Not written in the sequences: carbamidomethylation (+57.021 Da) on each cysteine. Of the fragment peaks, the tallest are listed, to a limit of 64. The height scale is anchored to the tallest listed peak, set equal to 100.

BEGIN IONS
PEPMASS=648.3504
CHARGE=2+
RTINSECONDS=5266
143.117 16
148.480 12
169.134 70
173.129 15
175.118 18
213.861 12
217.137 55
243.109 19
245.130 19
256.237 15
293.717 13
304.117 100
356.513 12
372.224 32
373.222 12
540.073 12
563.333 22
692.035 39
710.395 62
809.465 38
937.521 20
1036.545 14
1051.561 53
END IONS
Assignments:
  175.12 y1 +R
  563.33 y4 +QFL
  710.40 y5 +F
  809.47 y6 +V
  937.52 y7 +Q
  1051.56 y8 +N
  245.13 b2 +IM
  217.14 a2
  243.11 internal NQ
Possible sequences:
1. IMNQVFQFLR, high
Monoisotopic mass: 1294.6856 Da
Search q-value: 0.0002
Protein match: peptidylprolyl isomerase (FKBP15, A0AAA9TG77)
Protein's organism: Bos taurus
Neutral mass: 1294.686 Da
Stretches of unproven order: I1-M2, Q7-L9

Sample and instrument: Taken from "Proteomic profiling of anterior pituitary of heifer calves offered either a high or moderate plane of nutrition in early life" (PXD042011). The sample comes from Bos taurus. Protease used: trypsin. How were the spectra acquired? On Q Exactive HF, using HCD.